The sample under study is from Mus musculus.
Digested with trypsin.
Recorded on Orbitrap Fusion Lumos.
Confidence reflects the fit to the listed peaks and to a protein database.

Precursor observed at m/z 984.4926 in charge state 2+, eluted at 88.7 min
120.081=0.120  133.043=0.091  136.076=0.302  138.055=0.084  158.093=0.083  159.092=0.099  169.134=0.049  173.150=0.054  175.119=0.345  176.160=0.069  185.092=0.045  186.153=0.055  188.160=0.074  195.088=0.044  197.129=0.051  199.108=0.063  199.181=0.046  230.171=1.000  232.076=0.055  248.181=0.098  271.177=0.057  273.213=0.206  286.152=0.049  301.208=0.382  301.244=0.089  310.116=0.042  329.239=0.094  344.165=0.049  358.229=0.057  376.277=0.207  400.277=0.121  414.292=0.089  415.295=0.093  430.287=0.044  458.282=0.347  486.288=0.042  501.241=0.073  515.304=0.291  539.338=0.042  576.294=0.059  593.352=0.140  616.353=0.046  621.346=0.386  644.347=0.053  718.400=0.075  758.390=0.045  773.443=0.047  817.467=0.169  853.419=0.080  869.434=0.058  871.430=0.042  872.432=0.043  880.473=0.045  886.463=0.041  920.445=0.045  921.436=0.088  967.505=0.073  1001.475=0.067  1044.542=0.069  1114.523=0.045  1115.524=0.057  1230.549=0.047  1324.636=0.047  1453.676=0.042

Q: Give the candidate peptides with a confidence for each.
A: (+229.16)-AVDENNESTAC(+57.02)FLIR
Conf.: confident, 99%

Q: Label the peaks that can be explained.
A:
230.171: cleaved tag
301.208: b1
175.119: y1
515.304: b3
273.213: a1
400.277: b2
120.081: Imm-F
133.043: Imm-C(cam)
158.093: y1-NH3
967.505: y8
1001.475: b7
271.177: y2-NH3
644.347: b4
1324.636: y11
616.353: a4
880.473: y7
758.390: b5
872.432: b6
1453.676: y12

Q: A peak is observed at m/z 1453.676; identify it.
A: m/z 1453.676 represents y12, namely the last 12 residues (ENNESTACFLIR), charge 1+.

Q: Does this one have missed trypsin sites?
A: It has none.

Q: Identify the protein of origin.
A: Rabankyrin-5 (Ankfy1, Q810B6), residues 732 to 746.